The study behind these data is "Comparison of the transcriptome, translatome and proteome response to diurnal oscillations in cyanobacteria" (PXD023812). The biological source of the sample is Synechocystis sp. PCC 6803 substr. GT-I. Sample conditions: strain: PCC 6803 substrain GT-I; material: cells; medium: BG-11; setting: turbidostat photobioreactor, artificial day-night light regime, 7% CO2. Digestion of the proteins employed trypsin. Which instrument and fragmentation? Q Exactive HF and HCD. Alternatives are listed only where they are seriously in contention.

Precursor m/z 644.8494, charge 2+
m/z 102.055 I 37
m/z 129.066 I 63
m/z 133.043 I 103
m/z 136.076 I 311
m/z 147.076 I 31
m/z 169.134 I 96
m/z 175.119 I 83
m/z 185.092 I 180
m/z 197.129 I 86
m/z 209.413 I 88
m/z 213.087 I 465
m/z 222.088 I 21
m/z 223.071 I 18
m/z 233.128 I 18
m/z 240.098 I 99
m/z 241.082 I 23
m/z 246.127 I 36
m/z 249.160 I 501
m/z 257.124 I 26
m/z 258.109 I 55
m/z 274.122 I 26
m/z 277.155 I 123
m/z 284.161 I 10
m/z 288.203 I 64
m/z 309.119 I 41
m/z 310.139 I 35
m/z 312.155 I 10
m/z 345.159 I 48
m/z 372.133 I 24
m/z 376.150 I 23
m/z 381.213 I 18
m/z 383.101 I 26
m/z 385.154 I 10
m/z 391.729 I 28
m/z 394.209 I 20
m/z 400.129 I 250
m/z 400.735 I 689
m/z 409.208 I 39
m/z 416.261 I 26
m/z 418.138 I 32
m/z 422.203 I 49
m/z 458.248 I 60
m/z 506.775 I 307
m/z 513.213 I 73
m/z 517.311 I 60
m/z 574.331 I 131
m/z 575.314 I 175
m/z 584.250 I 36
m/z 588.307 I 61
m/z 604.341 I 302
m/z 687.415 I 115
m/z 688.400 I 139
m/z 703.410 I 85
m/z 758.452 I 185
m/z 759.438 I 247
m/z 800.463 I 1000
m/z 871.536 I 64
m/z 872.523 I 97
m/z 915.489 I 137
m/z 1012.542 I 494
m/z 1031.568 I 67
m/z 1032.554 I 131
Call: LYPDPVSTQLR, 99%
Modifications: none; Calculated monoisotopic mass: 1287.6823 Da; Mass error: +1.5 ppm; Backbone bonds with an ion: 10 of 10; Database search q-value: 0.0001; From protein: Histidinol-phosphate aminotransferase (hisC, P73807); Location: 54-64; Observed mass: 1287.684 Da; Order not fixed by the main ion series: none
Labelled peaks:
mz,ion
175.12,y1
288.20,y2
416.26,y3
517.31,y4
604.34,y5
703.41,y6
800.46,y7
400.74,y7^2
915.49,y8
458.25,y8^2
1012.54,y9
506.78,y9^2
588.31,y10^2
277.16,b2
391.73,y7-H2O^2
249.16,a2
169.13,int PV-CO
185.09,int PD-CO
197.13,int PV
213.09,int PD
284.16,int PVS
310.14,int PDP
312.16,int DPV
376.15,int YPD
409.21,int PDPV
136.08,imm. Y